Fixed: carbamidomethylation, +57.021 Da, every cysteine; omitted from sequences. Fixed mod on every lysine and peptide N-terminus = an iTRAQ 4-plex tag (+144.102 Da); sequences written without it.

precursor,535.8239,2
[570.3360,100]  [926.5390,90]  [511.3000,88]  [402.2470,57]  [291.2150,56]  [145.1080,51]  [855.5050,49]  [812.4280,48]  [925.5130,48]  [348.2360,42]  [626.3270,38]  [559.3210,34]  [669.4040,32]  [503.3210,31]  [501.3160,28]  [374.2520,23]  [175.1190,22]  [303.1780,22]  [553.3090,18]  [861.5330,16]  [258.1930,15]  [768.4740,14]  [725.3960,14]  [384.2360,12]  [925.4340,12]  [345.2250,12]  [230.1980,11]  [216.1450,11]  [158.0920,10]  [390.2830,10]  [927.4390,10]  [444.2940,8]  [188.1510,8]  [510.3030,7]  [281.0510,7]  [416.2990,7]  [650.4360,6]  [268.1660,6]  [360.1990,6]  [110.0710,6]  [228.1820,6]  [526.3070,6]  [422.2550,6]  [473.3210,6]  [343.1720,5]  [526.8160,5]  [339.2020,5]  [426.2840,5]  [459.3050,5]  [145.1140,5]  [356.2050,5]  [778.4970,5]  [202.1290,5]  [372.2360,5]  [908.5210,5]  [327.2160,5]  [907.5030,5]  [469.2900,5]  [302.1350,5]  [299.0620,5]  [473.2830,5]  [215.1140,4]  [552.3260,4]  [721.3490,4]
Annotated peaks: 175.12 = y1 +R, 360.20 = y4 +GAG, 473.28 = y5 +L, 570.34 = y6 +P, 669.40 = y7 +V, 855.51 = y9 +SV, 216.15 = b1 +A, 303.18 = b2 +S, 402.25 = b3 +V, 501.32 = b4 +V, 768.47 = b7 +PLG, 158.09 = y1-NH3, 215.11 = y2-NH3, 343.17 = y4-NH3, 553.31 = y6-NH3, 384.24 = b3-H2O, 188.15 = a1, 374.25 = a3, 473.32 = a4, 526.82 = precursor-H2O^2, 268.17 = internal-PLG, 339.20 = internal-PLGA, 145.11 = tag ion
Best candidate: ASVVPLGAGR 99%
PTMs: only the fixed ones | Formula: C44[13C]3H83N14[15N]O13 | Monoisotopic mass: 1069.6366 Da | Precursor mass error: -3.1 ppm | Species: Mus musculus | Residues the ladder does not order: A8-G9

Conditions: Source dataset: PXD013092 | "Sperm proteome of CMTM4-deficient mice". Origin (species): Mus musculus. Conditions of this sample: material: sperm; itraq mix: Cmtm4 knockout and wild type. The digestion used trypsin. Data acquired on Q Exactive.